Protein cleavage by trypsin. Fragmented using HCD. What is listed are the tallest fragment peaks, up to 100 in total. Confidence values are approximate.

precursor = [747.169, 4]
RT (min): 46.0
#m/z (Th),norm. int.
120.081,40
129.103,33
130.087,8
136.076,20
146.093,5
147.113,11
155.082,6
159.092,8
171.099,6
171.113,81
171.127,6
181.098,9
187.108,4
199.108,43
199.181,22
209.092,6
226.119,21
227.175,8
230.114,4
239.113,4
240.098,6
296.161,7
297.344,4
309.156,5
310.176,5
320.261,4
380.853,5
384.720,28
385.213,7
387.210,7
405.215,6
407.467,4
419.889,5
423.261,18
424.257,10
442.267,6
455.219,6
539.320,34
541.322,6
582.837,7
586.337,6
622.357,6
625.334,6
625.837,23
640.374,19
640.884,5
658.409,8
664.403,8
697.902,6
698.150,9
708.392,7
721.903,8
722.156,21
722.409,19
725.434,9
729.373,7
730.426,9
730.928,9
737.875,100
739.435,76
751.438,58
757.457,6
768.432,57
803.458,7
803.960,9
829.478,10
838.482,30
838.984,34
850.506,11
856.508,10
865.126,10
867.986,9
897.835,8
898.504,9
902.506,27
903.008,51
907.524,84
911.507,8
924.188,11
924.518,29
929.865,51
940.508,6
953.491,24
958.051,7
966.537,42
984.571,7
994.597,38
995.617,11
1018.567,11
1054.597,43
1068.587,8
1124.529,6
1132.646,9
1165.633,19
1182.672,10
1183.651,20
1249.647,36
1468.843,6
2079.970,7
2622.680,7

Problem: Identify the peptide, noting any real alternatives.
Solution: TPPPTKTPPPRPPLPTQQFGVSLQYLK (confidence 0.99)

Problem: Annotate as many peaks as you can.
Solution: 120.081 F immonium | 129.103 y1-H2O | 130.087 y1-NH3 | 136.076 Y immonium | 147.113 y1 | 171.113 a2 | 181.098 b2-H2O | 187.108 int VS | 199.108 b2 | 230.114 int TQ | 296.161 b3 | 405.215 int LQY | 423.261 y3 | 424.257 int PPTK | 622.357 b6 | 658.409 int PPRPPL | 664.403 y5 | 730.426 b14-H2O^2+ | 730.928 b14-H2O^2+ isotope | 739.435 b14^2+ | 751.438 y6 | 829.478 b16-H2O^2+ | 838.482 b16^2+ | 838.984 b16^2+ isotope | 850.506 y7 | 902.506 b17^2+ | 903.008 b17^2+ isotope | 907.524 y8 | 929.865 y25^3+ | 966.537 b18^2+ | 1054.597 y9 | 1068.587 b20^2+ | 1165.633 y10-NH3